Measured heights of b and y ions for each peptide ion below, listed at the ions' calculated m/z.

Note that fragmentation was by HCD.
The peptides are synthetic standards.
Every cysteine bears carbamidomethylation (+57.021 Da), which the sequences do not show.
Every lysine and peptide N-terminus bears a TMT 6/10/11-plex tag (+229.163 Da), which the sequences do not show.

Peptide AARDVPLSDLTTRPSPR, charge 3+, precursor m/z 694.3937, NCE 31
• 175.119 <8> y1
• 272.172 <2> y2
• 301.207 <1> b1
• 322.190 <4> b4(2+)
• 357.206 <2> y6(2+)
• 371.724 <2> b5(2+)
• 407.730 <1> y7(2+)
• 456.257 <9> y4
• 464.272 <100> y8(2+)
• 476.793 <2> b7(2+)
• 520.309 <1> b8(2+)
• 521.786 <2> y9(2+)
• 528.346 <3> b3
• 565.302 <1> y10(2+)
• 577.822 <11> b9(2+)
• 634.364 <4> b10(2+)
• 643.372 <9> b4
• 670.370 <4> y12(2+)
• 684.888 <5> b11(2+)
• 719.904 <18> y13(2+)
• 742.441 <1> b5
• 777.418 <7> y14(2+)
• 813.462 <8> b13(2+)
• 814.453 <2> y7
• 905.505 <2> b15(2+)
• 927.537 <4> y8
• 954.031 <5> b16(2+)
• 1039.610 <1> b8
• 1154.637 <36> b9

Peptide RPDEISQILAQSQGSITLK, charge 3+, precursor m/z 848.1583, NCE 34
• 299.679 <16> b3(2+)
• 364.200 <5> b4(2+)
• 376.276 <61> y1
• 386.271 <9> b1
• 420.742 <2> b5(2+)
• 464.258 <6> b6(2+)
• 488.305 <2> y7(2+)
• 489.360 <40> y2
• 528.288 <81> b7(2+)
• 531.821 <2> y8(2+)
• 584.830 <100> b8(2+)
• 590.407 <94> y3
• 595.851 <2> y9(2+)
• 598.351 <17> b3
• 641.372 <93> b9(2+)
• 676.890 <67> b10(2+)
• 703.492 <26> y4
• 740.920 <57> b11(2+)
• 784.436 <23> b12(2+)
• 790.524 <27> y5
• 840.478 <8> b5
• 847.545 <73> y6
• 876.976 <18> b14(2+)
• 920.492 <16> b15(2+)
• 927.510 <4> b6
• 975.604 <19> y7
• 977.034 <5> b16(2+)
• 1027.558 <7> b17(2+)
• 1055.568 <19> b7
• 1062.636 <36> y8
• 1168.652 <14> b8
• 1190.694 <15> y9
• 1261.731 <17> y10
• 1281.736 <14> b9
• 1352.774 <19> b10
• 1374.815 <6> y11
• 1480.832 <5> b11

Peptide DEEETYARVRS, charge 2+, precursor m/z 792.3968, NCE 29
• 262.151 <1> y2
• 345.197 <10> b1
• 361.219 <1> y3
• 474.240 <3> b2
• 555.781 <3> y9(2+)
• 603.282 <4> b3
• 612.291 <3> b8(2+)
• 620.302 <35> y10(2+)
• 661.825 <2> b9(2+)
• 732.325 <5> b4
• 739.875 <100> b10(2+)
• 833.373 <2> b5
• 852.469 <3> y7
• 981.511 <1> y8
• 1067.473 <2> b7
• 1110.554 <2> y9
• 1239.596 <2> y10

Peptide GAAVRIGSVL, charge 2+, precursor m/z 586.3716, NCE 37
• 132.102 <22> y1
• 231.170 <49> y2
• 287.192 <36> b1
• 318.202 <3> y3
• 342.721 <100> b5(2+)
• 358.229 <32> b2
• 375.224 <3> y4
• 399.263 <10> b6(2+)
• 427.774 <20> b7(2+)
• 429.266 <100> b3
• 471.290 <69> b8(2+)
• 488.308 <7> y5
• 520.824 <88> b9(2+)
• 528.334 <83> b4
• 644.409 <12> y6
• 684.435 <3> b5
• 743.477 <12> y7
• 814.515 <19> y8
• 885.552 <24> y9
• 941.573 <7> b8